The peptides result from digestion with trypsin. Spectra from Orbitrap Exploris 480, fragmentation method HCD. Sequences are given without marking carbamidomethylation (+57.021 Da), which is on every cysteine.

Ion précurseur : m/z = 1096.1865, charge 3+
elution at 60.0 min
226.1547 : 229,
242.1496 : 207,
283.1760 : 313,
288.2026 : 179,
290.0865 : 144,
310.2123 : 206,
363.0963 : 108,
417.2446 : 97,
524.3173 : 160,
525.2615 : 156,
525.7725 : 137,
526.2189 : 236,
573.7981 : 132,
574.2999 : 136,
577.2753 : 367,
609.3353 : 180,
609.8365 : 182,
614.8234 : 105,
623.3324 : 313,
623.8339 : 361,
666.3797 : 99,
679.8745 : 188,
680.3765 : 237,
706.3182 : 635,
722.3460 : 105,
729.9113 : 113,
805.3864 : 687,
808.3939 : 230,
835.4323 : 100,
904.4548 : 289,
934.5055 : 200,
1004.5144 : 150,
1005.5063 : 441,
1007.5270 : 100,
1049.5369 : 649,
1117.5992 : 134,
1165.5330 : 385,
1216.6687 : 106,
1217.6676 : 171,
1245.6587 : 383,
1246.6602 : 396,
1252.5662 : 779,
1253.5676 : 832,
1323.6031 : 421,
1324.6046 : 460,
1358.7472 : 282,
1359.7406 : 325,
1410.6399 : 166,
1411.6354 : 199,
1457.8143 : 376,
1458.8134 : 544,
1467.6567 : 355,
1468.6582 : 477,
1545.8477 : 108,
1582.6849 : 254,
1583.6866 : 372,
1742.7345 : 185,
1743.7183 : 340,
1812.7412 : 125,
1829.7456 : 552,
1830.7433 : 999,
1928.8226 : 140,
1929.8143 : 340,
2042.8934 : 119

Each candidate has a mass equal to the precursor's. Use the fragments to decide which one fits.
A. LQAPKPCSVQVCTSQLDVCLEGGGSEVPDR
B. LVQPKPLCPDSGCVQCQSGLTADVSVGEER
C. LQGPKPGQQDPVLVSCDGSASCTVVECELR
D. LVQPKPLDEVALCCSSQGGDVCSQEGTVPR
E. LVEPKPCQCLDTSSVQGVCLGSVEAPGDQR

LQGPKPGQQDPVLVSCDGSASCTVVECELR, listed as C. Compare the matched b and y ions: 1 for A, 0 for B, 25 for C, 0 for D and 0 for E.

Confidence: very high
Assigned peaks: 226.1547 is internal PK; 242.1496 is b2; 283.1760 is internal GPK; 288.2026 is y2; 310.2123 is internal PVL; 363.0963 is internal SCD; 417.2446 is y3; 524.3173 is b5; 573.7981 is b11^2; 574.2999 is b11^2+i; 577.2753 is y4; 614.8234 is b12-NH3^2; 623.3324 is b12^2; 623.8339 is b12^2+i; 679.8745 is b13^2; 680.3765 is b13^2+i; 706.3182 is y5; 805.3864 is y6; 904.4548 is y7; 934.5055 is b9; 1005.5063 is y8; 1049.5369 is b10; 1165.5330 is y9; 1217.6676 is a12; 1245.6587 is b12; 1246.6602 is b12+i; 1252.5662 is y10; 1253.5676 is y10+i; 1323.6031 is y11; 1324.6046 is y11+i; 1358.7472 is b13; 1359.7406 is b13+i; 1410.6399 is y12; 1411.6354 is y12+i; 1457.8143 is b14; 1458.8134 is b14+i; 1467.6567 is y13; 1468.6582 is y13+i; 1582.6849 is y14; 1583.6866 is y14+i; 1829.7456 is y16; 1830.7433 is y16+i; 1928.8226 is y17